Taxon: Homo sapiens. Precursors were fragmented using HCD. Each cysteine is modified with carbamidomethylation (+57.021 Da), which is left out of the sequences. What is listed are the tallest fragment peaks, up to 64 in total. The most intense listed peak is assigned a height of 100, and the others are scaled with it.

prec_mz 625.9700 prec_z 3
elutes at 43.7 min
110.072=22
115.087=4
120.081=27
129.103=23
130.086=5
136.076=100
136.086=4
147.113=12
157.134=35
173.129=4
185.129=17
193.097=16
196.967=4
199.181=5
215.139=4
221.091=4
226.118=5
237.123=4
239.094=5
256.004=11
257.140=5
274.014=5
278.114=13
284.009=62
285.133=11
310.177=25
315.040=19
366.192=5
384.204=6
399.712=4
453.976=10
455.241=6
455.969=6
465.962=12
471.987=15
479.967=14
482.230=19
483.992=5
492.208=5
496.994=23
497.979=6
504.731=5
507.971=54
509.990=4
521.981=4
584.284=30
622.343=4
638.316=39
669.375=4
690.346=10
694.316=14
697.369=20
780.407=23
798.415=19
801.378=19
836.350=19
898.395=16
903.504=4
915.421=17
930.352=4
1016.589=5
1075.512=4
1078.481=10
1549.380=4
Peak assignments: 110.07 imm. H; 120.08 imm. F; 129.10 y1-18; 130.09 y1-17; 136.08 imm. Y; 147.11 y1; 193.10 internal YG-28; 215.14 internal LT; 221.09 internal YG; 257.14 a2; 278.11 internal YN; 285.13 b2; 310.18 y2; 366.19 b3-18; 384.20 b3; 399.71 b7^2; 455.24 b4; 482.23 y4; 584.28 b5; 638.32 y6; 669.38 a6; 697.37 b6; 780.41 b7-18; 798.42 b7; 801.38 y7; 898.40 y8-17; 915.42 y8; 1075.51 b9; 1078.48 y9
Sequences that fit:
* HFVAELTYNYGVGDYK [99%]
Chemical formula: C88H122N20O26 | Monoisotopic mass: 1874.8839 Da | Mass error: +2.3 ppm | Explained intensity: 55% | Precursor neutral mass: 1874.888 Da